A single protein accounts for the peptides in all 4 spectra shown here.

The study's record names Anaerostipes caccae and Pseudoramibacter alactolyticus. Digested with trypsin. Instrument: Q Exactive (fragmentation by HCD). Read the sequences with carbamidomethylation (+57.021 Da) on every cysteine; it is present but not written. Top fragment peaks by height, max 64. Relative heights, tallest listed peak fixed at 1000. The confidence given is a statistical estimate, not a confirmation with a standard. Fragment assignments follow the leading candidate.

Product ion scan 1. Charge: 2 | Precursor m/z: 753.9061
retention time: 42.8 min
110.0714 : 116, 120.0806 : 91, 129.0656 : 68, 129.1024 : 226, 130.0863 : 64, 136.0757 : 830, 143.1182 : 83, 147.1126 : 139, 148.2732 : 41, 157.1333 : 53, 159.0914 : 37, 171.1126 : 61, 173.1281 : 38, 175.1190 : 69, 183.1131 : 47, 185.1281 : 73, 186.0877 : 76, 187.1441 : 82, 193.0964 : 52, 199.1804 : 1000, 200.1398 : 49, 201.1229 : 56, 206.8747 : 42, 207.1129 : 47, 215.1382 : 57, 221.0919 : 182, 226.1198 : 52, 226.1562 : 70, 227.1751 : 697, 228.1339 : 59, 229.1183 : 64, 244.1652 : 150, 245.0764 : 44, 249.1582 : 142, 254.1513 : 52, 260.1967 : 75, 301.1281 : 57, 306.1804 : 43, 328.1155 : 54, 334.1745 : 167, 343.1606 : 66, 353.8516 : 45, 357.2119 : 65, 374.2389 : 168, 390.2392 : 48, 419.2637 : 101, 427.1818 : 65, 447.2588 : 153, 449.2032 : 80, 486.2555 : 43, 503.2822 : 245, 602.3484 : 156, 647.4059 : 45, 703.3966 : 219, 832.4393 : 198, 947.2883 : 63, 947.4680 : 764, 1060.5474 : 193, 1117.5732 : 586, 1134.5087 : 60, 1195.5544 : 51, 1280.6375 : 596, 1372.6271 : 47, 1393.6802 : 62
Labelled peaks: 147.1126 is y1 +K, 260.1967 is y2 +L, 374.2389 is y3 +N, 503.2822 is y4 +E, 602.3484 is y5 +V, 703.3966 is y6 +T, 832.4393 is y7 +E, 947.4680 is y8 +D, 1060.5474 is y9 +I, 1117.5732 is y10 +G, 1280.6375 is y11 +Y, 227.1751 is b2 +IL, 390.2392 is b3 +Y, 447.2588 is b4 +G, 129.1024 is y1-H2O, 130.0863 is y1-NH3, 357.2119 is y3-NH3, 486.2555 is y4-NH3, 199.1804 is a2, 419.2637 is a4, 143.1182 is internal GI-CO, 171.1126 is internal GI, 173.1281 is internal TV-CO, 183.1131 is internal TV-H2O, 193.0964 is internal YG-CO, 200.1398 is internal NL-CO, 201.1229 is internal TV, 221.0919 is internal YG, 228.1339 is internal NL, 229.1183 is internal ID, 245.0764 is internal DE, 334.1745 is internal LYG, 343.1606 is internal VEN, 449.2032 is internal YGID, 136.0757 is imm(Y)
Best candidate: ILYGIDETVENLK
Assignment confidence: 0.99

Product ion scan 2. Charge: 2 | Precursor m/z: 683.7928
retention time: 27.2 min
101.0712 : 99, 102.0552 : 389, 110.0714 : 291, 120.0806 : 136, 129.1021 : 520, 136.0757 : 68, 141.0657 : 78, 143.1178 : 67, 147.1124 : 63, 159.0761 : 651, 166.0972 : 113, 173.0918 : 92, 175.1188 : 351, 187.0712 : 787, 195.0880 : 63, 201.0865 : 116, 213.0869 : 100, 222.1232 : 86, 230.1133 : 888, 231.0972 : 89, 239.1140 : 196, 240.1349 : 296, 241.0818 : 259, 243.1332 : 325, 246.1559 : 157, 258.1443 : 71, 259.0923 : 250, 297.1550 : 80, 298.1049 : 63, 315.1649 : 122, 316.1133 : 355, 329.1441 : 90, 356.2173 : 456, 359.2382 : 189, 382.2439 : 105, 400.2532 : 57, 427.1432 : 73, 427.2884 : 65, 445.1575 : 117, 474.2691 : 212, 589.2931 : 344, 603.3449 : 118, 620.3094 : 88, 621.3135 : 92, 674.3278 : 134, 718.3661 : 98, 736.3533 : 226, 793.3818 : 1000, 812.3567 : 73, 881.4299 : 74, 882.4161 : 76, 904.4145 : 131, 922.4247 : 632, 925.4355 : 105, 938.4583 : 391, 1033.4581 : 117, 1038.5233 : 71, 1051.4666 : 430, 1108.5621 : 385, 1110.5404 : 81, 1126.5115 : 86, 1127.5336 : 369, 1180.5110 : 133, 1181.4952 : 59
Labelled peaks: 175.1188 is y1 +R, 246.1559 is y2 +A, 359.2382 is y3 +I, 474.2691 is y4 +D, 589.2931 is y5 +D, 793.3818 is y7 +GF, 922.4247 is y8 +E, 1051.4666 is y9 +E, 1180.5110 is y10 +E, 187.0712 is b2 +DA, 316.1133 is b3 +E, 445.1575 is b4 +E, 904.4145 is y8-H2O, 1033.4581 is y9-H2O, 298.1049 is b3-H2O, 427.1432 is b4-H2O, 159.0761 is a2, 173.0918 is internal AE-CO, 201.0865 is internal AE, 231.0972 is internal EE-CO, 241.0818 is internal EE-H2O, 259.0923 is internal EE, 102.0552 is imm(E), 120.0806 is imm(F)
Best candidate: DAEEEGFDDIAR
Assignment confidence: 0.99

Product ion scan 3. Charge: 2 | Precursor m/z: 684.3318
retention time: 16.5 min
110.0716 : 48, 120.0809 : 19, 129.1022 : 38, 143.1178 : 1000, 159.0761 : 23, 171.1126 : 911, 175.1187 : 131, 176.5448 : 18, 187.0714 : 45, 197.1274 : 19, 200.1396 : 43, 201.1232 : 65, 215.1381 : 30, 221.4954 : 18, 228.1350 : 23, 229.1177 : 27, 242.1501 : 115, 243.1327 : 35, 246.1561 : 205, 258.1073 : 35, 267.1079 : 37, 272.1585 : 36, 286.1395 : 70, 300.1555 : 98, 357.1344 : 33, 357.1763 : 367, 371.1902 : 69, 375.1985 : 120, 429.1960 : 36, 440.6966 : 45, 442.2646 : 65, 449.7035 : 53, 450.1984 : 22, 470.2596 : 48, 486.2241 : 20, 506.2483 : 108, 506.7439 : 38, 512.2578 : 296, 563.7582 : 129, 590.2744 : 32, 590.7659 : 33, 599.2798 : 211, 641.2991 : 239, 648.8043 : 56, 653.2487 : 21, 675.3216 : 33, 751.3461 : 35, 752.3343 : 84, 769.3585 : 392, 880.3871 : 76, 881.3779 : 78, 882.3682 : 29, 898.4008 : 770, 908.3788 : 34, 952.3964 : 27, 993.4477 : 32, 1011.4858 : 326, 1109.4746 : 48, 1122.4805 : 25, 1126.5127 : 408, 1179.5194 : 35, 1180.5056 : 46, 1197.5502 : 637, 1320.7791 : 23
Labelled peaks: 175.1187 is y1 +R, 246.1561 is y2 +A, 375.1985 is y3 +E, 512.2578 is y4 +H, 641.2991 is y5 +E, 769.3585 is y6 +Q, 898.4008 is y7 +E, 449.7035 is y7++, 1011.4858 is y8 +I, 506.2483 is y8++, 1126.5127 is y9 +D, 563.7582 is y9++, 1197.5502 is y10 +A, 599.2798 is y10++, 171.1126 is b2 +AV, 242.1501 is b3 +A, 357.1763 is b4 +D, 470.2596 is b5 +I, 751.3461 is y6-H2O, 752.3343 is y6-NH3, 880.3871 is y7-H2O, 881.3779 is y7-NH3, 440.6966 is y7-H2O++, 590.2744 is y10-H2O++, 590.7659 is y10-NH3++, 143.1178 is a2, 442.2646 is a5, 675.3216 is p-H2O++, 159.0761 is internal AD-CO, 187.0714 is internal AD, 201.1232 is internal DI-CO, 215.1381 is internal IE-CO, 229.1177 is internal DI, 243.1327 is internal IE, 258.1073 is internal EQ, 267.1079 is internal EH, 286.1395 is internal VAD, 300.1555 is internal ADI, 371.1902 is internal IEQ, 429.1960 is internal ADIE, 110.0716 is imm(H)
Best candidate: AVADIEQEHEAR
Assignment confidence: 0.99

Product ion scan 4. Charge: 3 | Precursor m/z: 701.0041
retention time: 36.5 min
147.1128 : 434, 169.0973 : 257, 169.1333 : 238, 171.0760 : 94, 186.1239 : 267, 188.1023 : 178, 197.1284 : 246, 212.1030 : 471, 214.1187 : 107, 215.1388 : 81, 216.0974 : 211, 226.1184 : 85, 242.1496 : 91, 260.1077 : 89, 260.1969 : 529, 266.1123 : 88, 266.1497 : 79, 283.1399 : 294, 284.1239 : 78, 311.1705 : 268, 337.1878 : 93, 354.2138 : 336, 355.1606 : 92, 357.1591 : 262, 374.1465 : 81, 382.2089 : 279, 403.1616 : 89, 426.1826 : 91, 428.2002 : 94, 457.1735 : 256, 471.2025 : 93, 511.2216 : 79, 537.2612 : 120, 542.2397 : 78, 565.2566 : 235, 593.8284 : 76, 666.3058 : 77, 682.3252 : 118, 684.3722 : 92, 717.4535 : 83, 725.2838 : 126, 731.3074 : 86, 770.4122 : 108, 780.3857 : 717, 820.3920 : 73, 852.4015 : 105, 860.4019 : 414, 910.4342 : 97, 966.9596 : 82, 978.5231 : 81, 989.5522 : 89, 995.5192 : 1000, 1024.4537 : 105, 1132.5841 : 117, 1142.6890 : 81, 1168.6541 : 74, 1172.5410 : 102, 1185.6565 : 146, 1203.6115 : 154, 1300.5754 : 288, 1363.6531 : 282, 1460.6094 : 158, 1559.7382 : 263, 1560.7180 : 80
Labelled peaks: 147.1128 is y1 +K, 260.1969 is y2 +I, 770.4122 is y6, 995.5192 is y8 +PQ, 1132.5841 is y9 +H, 1203.6115 is y10 +A, 1363.6531 is y11 +C, 682.3252 is y11++, 780.3857 is y13++ +PV, 860.4019 is y14++ +C, 966.9596 is y16++ +NV, 169.0973 is b2 +AP, 283.1399 is b3 +N, 382.2089 is b4 +V, 542.2397 is b5 +C, 666.3058 is b12++, 266.1123 is b3-NH3, 354.2138 is a4, 169.1333 is internal PV-CO, 186.1239 is internal NV-CO, 197.1284 is internal PV, 212.1030 is internal PN, 214.1187 is internal NV, 226.1184 is internal PQ, 260.1077 is internal VC, 311.1705 is internal PNV, 357.1591 is internal VCP, 374.1465 is internal NVC, 471.2025 is internal PNVC, 511.2216 is internal AYFE, 565.2566 is internal PVCAH
Best candidate: APNVCPVCAHPQAYFEIK
Assignment confidence: 0.99

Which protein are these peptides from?
Rubrerythrin (HMP0721_1894, E6MIQ9, Pseudoramibacter alactolyticus).

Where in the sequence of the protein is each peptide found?
ILYGIDETVENLK (71-83), DAEEEGFDDIAR (103-114), AVADIEQEHEAR (118-129), APNVCPVCAHPQAYFEIK (165-182).

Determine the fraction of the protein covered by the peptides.
Of the 186 residues in the protein, the peptides cover 55, or 30%.